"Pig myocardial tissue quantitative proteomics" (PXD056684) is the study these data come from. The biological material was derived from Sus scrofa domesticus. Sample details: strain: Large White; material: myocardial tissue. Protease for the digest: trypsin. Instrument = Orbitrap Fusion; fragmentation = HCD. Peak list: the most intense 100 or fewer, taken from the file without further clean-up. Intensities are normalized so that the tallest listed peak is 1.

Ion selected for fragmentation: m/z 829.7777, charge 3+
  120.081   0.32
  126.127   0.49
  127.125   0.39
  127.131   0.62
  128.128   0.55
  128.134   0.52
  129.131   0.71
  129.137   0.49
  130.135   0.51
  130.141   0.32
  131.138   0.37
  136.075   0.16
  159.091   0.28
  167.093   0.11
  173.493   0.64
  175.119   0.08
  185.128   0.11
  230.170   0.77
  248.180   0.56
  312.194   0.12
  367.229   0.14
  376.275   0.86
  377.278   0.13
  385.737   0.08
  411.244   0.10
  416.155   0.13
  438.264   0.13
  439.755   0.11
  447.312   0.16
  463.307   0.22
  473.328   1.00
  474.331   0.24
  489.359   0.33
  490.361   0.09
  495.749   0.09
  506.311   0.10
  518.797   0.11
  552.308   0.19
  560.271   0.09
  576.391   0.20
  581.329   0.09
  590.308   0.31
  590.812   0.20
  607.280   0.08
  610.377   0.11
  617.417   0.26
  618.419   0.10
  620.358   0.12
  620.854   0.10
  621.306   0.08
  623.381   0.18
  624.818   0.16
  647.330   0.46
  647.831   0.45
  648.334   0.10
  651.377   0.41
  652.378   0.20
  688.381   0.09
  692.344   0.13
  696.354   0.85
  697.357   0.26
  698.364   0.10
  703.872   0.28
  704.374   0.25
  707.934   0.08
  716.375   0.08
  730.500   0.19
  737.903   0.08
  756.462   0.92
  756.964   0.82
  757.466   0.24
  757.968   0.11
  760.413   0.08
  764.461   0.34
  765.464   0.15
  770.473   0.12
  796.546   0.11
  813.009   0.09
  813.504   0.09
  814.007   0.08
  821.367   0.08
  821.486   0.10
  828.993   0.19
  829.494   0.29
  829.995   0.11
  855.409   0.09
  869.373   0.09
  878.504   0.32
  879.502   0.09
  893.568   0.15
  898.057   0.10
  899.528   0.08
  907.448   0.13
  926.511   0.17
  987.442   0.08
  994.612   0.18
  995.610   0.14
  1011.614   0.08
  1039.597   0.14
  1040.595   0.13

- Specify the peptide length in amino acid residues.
  17 residues in total.

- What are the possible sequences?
  (tmt)-GFFDPNTEENLTYLQLK(tmt) (near certain)

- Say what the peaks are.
  376.275 is y1 | 489.359 is y2 | 617.417 is y3 | 730.500 is y4 | 893.568 is y5 | 994.612 is y6 | 581.329 is b3 | 696.354 is b4 | 907.448 is b6 | 120.081 is immonium F | 136.075 is immonium Y | 230.170 is tag ion | 126.127 is reporter ion | 127.125 is reporter ion | 127.131 is reporter ion | 128.128 is reporter ion | 128.134 is reporter ion | 129.131 is reporter ion | 129.137 is reporter ion | 130.135 is reporter ion | 130.141 is reporter ion | 131.138 is reporter ion | 377.278 is y1 M+1 | 490.361 is y2 M+1 | 618.419 is y3 M+1 | 697.357 is b4 M+1 | 698.364 is b4 M+2 | 995.610 is y6 M+1
Likely co-fragmented peptide: (tmt)-DEFAYC(cam)LGC(cam)FC(cam)DLYAK(tmt) (3+, m/z 830.72): 447.312 is y2 | 610.377 is y3 | 621.306 is b3 | 692.344 is b4 | 855.409 is b5